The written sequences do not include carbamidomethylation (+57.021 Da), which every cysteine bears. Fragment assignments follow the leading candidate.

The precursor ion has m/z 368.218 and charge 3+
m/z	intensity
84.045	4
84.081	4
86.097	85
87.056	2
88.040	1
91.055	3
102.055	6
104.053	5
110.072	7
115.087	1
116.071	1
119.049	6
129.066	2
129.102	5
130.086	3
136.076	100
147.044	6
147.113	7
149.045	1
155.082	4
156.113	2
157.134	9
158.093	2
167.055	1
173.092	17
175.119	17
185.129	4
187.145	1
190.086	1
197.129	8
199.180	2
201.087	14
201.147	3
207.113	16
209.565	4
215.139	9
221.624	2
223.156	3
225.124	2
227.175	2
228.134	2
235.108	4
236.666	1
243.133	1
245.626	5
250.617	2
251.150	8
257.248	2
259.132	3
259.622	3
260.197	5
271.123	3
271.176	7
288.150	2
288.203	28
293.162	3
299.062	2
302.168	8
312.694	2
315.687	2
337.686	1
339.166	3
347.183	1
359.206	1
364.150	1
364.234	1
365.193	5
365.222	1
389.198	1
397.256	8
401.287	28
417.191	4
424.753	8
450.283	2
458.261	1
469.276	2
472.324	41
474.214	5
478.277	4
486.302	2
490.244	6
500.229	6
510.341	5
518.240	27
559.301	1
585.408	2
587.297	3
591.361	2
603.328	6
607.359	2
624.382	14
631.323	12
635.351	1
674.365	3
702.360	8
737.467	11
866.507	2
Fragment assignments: 86.097 [immonium L/I], 472.324 [y4], 401.287 [y3], 288.203 [y2], 518.240 [b4], 175.119 [y1], 631.323 [b5], 215.139 [int. TL], 157.134 [int. LA-CO], 702.360 [b6], 197.129 [int. TL-H2O], 271.176 [y2-NH3], 102.055 [immonium E], 603.328 [a5], 490.244 [a4], 500.229 [b4-H2O], 104.053 [immonium M], 185.129 [int. LA], 417.191 [b3], 84.045 [immonium E-H2O], 201.147 [y3^2], 271.123 [b2-NH3], 674.365 [a6], 259.622 [b4^2], 250.617 [b4-H2O^2], 585.408 [y5], 199.180 [int. IL-CO], 288.150 [b2], 227.175 [int. IL], 158.093 [y1-NH3], 486.302 [y8^2], 236.666 [y4^2], 389.198 [a3], 187.145 [int. TL-CO]
Shortlist: {"MRETLAILR": "very strong, 99%"}
Theoretical neutral mass: 1101.6328 Da
Bonds covered: 8 of 8
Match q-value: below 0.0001
Protein match: Malic enzyme (NAD-binding) (maeA, Q0K6Z3)
Protein's organism: Cupriavidus necator

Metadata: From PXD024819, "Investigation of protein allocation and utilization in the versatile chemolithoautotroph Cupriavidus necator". The origin of the sample is Cupriavidus necator H16. The study asks how the chemolithoautotroph Cupriavidus necator H16 allocates its proteome across growth conditions. Cells were grown in chemostats limited by fructose, formate, succinate or ammonium, with the dilution (growth) rate raised stepwise from 0.05 to 0.25 per hour. Steady-state proteomes were quantified label-free and used to constrain a resource balance analysis model. Experimental condition: strain: H16 (DSM 428); genome: GCA_000009285.2; material: whole cells; setting: chemostat steady state; medium: minimal medium, ammonium limitation (fructose carbon source); dilution rate: 0.20 per hour. Proteolysis: trypsin. Instrument: Q Exactive HF; fragmentation: HCD.